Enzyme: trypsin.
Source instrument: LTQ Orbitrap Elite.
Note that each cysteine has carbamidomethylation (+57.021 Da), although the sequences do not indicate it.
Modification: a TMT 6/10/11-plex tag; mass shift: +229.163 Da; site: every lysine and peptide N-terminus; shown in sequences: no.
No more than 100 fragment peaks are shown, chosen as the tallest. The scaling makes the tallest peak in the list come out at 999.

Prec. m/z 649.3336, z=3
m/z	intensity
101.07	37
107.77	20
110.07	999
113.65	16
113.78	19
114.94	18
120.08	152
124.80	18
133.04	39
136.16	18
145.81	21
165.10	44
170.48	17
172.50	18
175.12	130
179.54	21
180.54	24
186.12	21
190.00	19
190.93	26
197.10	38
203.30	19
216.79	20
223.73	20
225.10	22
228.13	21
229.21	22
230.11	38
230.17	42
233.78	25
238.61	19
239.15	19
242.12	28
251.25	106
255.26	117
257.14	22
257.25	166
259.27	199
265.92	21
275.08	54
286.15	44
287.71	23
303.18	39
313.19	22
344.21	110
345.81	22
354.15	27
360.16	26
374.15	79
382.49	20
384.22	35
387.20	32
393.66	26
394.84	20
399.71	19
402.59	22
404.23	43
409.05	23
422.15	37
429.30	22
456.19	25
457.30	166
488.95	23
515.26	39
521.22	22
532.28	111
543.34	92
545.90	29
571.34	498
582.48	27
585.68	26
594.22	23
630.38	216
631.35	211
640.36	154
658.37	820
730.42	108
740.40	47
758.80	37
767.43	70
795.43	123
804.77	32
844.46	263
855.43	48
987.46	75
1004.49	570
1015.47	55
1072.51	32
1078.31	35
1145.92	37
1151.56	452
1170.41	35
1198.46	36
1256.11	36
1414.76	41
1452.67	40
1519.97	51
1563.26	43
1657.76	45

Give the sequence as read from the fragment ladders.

Precursor (3+) at m/z 649.3336: neutral mass 1944.979 Da.

y-ion series, C-terminus onward, starting at 19.018 (water plus a proton):
y1 175.12: +156.10 = R
y2 303.18: +128.06 = Q
y3 404.23: +101.05 = T
y4 532.28: +128.05 = Q
y5 631.35: +99.07 = V
y6 730.42: +99.07 = V
y7 844.46: +114.04 = N
y8 1004.49: +160.03 = C(+57.02)
y9 1151.56: +147.07 = F
From the final y ion to the full peptide (MH+): 794.43 = a gap, not read here

Here is the b series, read from the N-terminus and starting from a proton (1.007):
b1 344.21: +343.20 = N with the terminal +229.16
b2 457.30: +113.09 = L/I
b3 571.34: +114.04 = N
b4 658.37: +87.03 = S
b5 795.43: +137.06 = H

NLNSHFCNVVQTQR is the matched peptide, and its calculated mass is 1944.979 Da. Caveat: nothing in these steps tells L from I.

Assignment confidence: confident
Fragment assignments: 101.07 -> imm Q, 110.07 -> imm H, 120.08 -> imm F, 133.04 -> imm C(cam), 175.12 -> y1, 197.10 -> SH-CO internal, 225.10 -> SH internal, 228.13 -> LN internal, 230.11 -> QT internal, 230.17 -> tag ion, 275.08 -> CN internal, 286.15 -> y2-NH3, 303.18 -> y2, 313.19 -> NVV internal, 344.21 -> b1, 374.15 -> CNV internal, 387.20 -> y3-NH3, 404.23 -> y3, 422.15 -> FCN internal, 429.30 -> a2, 457.30 -> b2, 515.26 -> y4-NH3, 532.28 -> y4, 543.34 -> a3, 571.34 -> b3, 630.38 -> a4, 631.35 -> y5, 640.36 -> b4-H2O, 658.37 -> b4, 730.42 -> y6, 767.43 -> a5, 795.43 -> b5, 844.46 -> y7, 987.46 -> y8-NH3, 1004.49 -> y8, 1151.56 -> y9